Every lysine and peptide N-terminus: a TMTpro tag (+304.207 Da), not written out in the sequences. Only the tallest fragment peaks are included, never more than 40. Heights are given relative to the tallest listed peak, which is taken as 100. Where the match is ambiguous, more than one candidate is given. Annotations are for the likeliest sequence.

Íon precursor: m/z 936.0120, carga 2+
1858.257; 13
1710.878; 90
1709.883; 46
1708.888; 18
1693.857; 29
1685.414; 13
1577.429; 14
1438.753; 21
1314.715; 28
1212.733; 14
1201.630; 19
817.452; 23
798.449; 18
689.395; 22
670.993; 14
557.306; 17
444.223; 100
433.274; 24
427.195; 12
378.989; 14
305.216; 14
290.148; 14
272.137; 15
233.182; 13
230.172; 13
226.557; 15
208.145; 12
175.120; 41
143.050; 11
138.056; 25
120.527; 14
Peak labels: {"y1 +R": 175.120, "y2 +D": 290.148, "y4 +PG": 444.223, "y5 +L": 557.306, "y7 +QI": 798.449, "y12": 1438.753, "b1 +Q": 433.274, "b3 +QQ": 689.395, "b4 +Q": 817.452, "b7 +QQQ": 1201.630, "b8 +I": 1314.715, "y2-H2O": 272.137, "y4-NH3": 427.195, "cleaved tag": 305.216}
Top candidate: QQQQQQQILPGDR
Assignment confidence: 0.99
PTMs: only the fixed ones; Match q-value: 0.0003; Protein's organism: Mus musculus; Measured neutral mass: 1870.009 Da; Stretches of unproven order: P10-G11

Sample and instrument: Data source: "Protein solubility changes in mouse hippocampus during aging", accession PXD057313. Species sampled: Mus musculus. Sample conditions: run type: fraction series; material: hippocampus; fraction: 27. Protease: trypsin. Instrument used: Orbitrap Exploris 480. Fragmentation used: HCD.